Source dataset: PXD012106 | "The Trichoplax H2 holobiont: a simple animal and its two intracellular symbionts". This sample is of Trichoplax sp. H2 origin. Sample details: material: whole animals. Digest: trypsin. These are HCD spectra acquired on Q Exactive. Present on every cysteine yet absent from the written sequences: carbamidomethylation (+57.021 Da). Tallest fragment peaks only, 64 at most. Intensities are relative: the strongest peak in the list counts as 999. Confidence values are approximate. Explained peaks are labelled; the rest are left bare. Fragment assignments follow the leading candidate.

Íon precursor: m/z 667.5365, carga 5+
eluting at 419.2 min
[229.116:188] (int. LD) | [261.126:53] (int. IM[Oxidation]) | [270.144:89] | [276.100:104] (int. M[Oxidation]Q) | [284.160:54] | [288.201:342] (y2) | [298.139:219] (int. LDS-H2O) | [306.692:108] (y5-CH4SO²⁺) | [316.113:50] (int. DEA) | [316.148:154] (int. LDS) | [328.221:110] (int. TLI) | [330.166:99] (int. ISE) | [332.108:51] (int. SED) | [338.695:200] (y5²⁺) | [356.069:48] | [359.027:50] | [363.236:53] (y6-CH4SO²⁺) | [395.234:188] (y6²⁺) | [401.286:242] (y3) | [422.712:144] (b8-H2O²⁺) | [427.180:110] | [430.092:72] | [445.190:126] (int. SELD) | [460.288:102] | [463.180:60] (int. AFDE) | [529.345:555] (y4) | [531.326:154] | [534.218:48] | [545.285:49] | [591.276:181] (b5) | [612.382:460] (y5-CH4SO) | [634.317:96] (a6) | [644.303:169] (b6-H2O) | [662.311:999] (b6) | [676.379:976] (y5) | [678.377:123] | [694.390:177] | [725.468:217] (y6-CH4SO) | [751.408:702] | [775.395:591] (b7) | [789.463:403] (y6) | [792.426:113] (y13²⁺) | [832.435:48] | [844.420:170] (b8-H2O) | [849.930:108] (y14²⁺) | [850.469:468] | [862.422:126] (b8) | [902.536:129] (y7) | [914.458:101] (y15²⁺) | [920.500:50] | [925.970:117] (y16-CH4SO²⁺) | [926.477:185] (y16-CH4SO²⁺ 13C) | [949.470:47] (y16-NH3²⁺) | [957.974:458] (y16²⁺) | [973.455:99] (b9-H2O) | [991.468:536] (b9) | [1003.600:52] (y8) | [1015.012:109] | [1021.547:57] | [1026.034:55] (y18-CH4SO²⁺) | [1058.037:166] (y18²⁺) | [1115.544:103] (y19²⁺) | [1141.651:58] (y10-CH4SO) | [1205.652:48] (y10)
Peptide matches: {"KAFDEAISELDSLSEDSYKDSTLIM[Oxidation]QLLR": 0.99}
Chemical formula: C144H233N35O53S | Theoretical neutral mass: 3332.6334 Da | Precursor mass error: +3.8 ppm | Measured neutral mass: 3332.646 Da